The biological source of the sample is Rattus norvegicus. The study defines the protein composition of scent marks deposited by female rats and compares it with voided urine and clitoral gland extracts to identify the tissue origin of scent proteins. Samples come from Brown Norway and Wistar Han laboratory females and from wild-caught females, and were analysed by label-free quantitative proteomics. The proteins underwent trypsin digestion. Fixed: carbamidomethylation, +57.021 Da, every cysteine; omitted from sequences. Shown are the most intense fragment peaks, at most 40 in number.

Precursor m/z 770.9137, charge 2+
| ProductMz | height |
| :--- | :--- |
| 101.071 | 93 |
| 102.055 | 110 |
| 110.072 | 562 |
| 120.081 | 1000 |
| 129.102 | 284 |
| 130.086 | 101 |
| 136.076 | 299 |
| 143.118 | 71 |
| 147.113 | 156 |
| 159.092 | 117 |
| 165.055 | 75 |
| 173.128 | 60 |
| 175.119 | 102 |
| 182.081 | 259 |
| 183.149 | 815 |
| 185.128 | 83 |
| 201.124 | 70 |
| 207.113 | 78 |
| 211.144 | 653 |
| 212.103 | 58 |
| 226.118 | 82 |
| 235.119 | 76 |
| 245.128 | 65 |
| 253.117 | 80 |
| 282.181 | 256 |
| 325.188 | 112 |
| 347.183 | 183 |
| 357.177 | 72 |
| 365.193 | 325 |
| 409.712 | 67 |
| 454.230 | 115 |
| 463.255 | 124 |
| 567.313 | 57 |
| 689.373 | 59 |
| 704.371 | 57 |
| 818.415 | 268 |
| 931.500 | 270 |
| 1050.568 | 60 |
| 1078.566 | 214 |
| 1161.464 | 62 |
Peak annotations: 182.08 is y1 +Y, 253.12 is y2 +A, 463.26 is y4 +PL, 365.19 is b3 +NLH, 689.37 is b6 +PLN, 818.42 is b7 +E, 409.71 is b7^2, 931.50 is b8 +L, 1078.57 is b9 +F, 347.18 is b3-H2O, 1050.57 is a9, 183.15 is int. PL-CO, 185.13 is int. LA, 211.14 is int. PL, 235.12 is int. HP, 245.13 is int. FP, 282.18 is int. PLA, 325.19 is int. PLN, 357.18 is int. LNE, 454.23 is int. PLNE, 567.31 is int. PLNEL, 102.06 is imm E, 110.07 is imm H, 120.08 is imm F, 136.08 is imm Y
Candidates:
- NLHPLNELFPLAY (prob. 0.99)
Modifications: none
Molecular formula: C74H109N17O19
Theoretical neutral mass: 1539.8086 Da
Mass error: +2.8 ppm
Bond coverage: 7 of 12
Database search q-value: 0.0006
Observed mass: 1539.813 Da